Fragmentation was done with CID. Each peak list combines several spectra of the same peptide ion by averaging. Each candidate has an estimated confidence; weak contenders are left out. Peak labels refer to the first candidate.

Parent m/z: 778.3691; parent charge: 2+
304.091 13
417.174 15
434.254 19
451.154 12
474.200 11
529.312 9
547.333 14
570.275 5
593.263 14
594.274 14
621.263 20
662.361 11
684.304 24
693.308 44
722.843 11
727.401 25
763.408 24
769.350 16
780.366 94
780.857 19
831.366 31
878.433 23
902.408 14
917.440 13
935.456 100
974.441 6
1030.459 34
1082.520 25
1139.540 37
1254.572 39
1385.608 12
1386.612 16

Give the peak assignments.
304.091  int MDG
417.174  b4
434.254  y4
451.154  int MDGF
474.200  b5
547.333  y5
570.275  y11(2+)
593.263  a6
621.263  b6
662.361  y6
684.304  y13-H2O(2+)
693.308  y13(2+)
763.408  y7
769.350  precursor-H2O(2+)
878.433  y8
917.440  y9-H2O
935.456  y9
1082.520  y10
1139.540  y11
1254.572  y12
1385.608  y13
1386.612  y13 13C

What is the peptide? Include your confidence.
AVMDGFGDTDLTVSK (99%)

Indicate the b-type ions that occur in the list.
b4, b5 and b6.

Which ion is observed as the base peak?
m/z 935.456 is identified as y9, representing the last 9 residues (GDTDLTVSK), charge 1+.